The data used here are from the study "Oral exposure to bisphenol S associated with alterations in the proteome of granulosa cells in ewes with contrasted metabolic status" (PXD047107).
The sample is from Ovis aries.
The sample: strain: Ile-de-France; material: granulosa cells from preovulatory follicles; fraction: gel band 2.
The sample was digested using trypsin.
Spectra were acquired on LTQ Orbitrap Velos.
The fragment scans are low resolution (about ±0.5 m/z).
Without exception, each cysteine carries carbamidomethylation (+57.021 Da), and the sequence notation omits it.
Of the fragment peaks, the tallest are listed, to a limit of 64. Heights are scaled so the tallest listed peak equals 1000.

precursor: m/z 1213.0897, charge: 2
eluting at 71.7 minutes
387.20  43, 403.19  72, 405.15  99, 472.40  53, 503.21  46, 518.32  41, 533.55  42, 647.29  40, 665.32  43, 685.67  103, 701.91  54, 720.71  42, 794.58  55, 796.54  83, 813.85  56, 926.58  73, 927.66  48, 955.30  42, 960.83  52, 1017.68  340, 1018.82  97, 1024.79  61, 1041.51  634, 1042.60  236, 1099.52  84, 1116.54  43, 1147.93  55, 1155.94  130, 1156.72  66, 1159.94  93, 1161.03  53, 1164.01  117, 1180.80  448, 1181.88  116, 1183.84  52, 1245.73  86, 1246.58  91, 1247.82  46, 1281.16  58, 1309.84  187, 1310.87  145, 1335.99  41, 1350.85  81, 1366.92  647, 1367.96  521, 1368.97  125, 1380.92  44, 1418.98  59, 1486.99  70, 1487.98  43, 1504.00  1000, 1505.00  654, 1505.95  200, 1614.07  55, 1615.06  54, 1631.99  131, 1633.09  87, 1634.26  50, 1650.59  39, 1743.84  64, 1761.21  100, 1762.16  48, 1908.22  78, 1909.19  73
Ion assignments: y6 at 685.67; y7 +Q at 813.85; y8 +F at 960.83; y9 +G at 1017.68; y10 +Y at 1180.80; y11 +E at 1309.84; y12 +G at 1366.92; y13 +H at 1504.00; y14 +K at 1631.99; y15 +E at 1761.21; y16 +F at 1908.22; y19++ +CEL at 1155.94; b3 +N[Deamidated]CE at 405.15; b4 +L at 518.32; b5 +F at 665.32; b6 +E at 794.58; b9 +KHG at 1116.54; b10 +E at 1245.73; y7-NH3 at 796.54; y13-NH3 at 1486.99; y14-H2O at 1614.07; b5-H2O at 647.29; b8-H2O at 1041.51; b9-NH3 at 1099.52; y9 isotope at 1018.82; y10 isotope at 1181.88; y11 isotope at 1310.87; y12 isotope at 1367.96; y13-NH3 isotope at 1487.98; y13 isotope at 1505.00; y14 isotope at 1633.09; y15 isotope at 1762.16; y16 isotope at 1909.19
Top hit: N[Deamidated]CELFEKHGEYGFQNALIVR (prob. 90%)
Monoisotopic mass: 2424.1532 Da
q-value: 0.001